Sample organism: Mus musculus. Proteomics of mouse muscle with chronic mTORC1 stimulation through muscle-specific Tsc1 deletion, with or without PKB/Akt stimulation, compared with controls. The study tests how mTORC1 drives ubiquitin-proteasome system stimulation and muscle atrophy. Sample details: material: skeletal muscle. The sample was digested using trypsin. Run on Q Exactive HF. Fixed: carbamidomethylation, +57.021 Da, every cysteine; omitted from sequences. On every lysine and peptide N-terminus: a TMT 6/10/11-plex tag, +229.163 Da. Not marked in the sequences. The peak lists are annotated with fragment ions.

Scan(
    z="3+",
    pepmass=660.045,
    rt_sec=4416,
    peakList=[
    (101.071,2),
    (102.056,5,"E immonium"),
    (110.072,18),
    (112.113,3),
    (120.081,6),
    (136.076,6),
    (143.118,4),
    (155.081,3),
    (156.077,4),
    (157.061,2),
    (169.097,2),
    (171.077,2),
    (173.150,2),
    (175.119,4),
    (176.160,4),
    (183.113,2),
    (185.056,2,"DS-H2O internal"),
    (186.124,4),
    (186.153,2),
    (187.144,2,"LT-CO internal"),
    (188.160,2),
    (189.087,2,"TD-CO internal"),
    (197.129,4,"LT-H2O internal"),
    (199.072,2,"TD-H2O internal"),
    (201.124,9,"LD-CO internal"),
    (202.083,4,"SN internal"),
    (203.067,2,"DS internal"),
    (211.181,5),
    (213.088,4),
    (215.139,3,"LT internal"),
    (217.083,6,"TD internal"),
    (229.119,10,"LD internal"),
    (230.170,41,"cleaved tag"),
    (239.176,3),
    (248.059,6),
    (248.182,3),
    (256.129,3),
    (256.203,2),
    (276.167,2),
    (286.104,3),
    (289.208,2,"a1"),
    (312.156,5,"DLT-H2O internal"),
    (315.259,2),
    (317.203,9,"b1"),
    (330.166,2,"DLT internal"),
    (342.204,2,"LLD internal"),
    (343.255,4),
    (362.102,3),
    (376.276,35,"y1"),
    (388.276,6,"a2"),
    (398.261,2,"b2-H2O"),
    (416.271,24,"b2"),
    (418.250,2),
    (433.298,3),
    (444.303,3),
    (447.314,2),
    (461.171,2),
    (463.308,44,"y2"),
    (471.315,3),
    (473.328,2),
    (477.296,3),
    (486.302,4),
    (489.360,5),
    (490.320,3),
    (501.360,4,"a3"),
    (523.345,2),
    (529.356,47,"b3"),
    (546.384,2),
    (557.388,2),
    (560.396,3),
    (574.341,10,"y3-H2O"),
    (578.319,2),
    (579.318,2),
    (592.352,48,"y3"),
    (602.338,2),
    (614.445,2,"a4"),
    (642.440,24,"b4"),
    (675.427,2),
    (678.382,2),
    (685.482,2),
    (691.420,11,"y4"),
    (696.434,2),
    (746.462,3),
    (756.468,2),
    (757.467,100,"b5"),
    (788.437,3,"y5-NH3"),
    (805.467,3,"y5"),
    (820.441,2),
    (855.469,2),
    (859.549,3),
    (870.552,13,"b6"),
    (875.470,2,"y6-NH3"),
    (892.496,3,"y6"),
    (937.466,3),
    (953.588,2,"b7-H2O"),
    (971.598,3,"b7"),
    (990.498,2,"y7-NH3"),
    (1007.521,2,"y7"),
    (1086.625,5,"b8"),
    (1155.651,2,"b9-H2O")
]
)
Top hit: SVLLDLTDSNVESK
Est. probability: 99%
Alternatives: -
Mods: only the fixed ones; Molecular formula: C80[13C]8H150N18[15N]2O30; Monoisotopic mass: 1977.1036 Da; Matched intensity: 74%; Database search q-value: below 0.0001; Measured neutral mass: 1977.113 Da; Order taken from the database: none